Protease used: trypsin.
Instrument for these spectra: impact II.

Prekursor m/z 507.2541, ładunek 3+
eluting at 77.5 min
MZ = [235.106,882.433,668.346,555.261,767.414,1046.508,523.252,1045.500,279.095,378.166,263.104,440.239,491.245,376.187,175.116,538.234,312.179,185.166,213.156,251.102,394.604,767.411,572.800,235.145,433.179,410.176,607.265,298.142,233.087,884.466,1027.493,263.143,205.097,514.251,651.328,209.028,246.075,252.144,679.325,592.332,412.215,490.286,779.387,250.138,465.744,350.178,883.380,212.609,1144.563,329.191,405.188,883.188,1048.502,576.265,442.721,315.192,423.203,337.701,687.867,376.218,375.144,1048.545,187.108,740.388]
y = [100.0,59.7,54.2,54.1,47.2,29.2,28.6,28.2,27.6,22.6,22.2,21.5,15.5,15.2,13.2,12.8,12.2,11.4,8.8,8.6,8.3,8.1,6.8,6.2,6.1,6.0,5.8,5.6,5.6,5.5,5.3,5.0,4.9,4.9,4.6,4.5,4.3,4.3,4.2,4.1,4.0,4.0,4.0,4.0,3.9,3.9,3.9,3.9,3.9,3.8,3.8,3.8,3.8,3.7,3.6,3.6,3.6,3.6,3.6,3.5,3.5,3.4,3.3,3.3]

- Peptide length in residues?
  Its length is 12 residues.

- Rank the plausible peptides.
  DFLVYDVLDQHR
Probability: 0.99

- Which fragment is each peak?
  175.116 = y1; 235.106 = a2; 251.102 = int(YD-CO); 263.104 = b2; 279.095 = int(YD); 312.179 = y2; 376.187 = b3; 378.166 = int(VYD); 423.203 = y3-NH3; 440.239 = y3; 514.251 = y8-H2O^2; 523.252 = y8^2; 538.234 = y4-NH3; 555.261 = y4; 572.800 = y9^2; 651.328 = y5-NH3; 668.346 = y5; 767.414 = y6; 882.433 = y7; 1027.493 = y8-H2O; 1045.500 = y8; 1046.508 = y8 isotope; 1144.563 = y9

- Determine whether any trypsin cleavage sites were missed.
  There are none.

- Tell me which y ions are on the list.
  y1, y2, y3, y4, y5, y6, y7, y8 and y9.

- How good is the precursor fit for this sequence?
  Calculation gives m/z 507.2562, hence an error of -4.1 ppm.

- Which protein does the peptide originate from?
  Glutathione S-transferase Mu 2 (Gstm2, P08010), residues 157 to 168; it is shared, with other genes numbering 4.